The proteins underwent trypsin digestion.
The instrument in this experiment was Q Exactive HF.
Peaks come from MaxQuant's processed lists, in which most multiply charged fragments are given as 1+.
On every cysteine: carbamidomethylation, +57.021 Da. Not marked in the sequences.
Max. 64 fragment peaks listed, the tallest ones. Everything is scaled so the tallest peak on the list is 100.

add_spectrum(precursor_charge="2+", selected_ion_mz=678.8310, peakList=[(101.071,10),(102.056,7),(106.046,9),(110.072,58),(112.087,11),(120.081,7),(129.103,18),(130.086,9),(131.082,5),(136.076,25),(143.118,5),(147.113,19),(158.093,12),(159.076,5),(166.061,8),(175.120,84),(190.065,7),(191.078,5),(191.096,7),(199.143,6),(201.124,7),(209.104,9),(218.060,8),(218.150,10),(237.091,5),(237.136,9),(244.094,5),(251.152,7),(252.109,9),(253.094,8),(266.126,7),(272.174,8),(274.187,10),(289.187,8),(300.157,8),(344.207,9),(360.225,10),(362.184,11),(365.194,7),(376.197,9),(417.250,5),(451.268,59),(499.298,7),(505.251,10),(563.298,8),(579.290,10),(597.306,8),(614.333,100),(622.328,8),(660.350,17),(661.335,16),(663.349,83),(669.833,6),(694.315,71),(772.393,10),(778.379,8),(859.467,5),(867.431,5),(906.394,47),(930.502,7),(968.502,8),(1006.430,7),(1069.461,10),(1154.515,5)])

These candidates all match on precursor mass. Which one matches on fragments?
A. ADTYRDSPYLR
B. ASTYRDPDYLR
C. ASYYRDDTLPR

Final answer: B, ASTYRDPDYLR. The b and y ions that match come to 4 for A, 9 for B and 3 for C.

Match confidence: 0.99
Peak assignments: y1 (175.120), y3 (451.268), y5 (663.349), y6 (778.379), b2 (159.076), b5 (579.290), b6 (694.315), b8 (906.394), b9 (1069.461), y1-NH3 (158.093), a2 (131.082), precursor-H2O(2+) (669.833), immonium R-NH3 (112.087), immonium Y (136.076)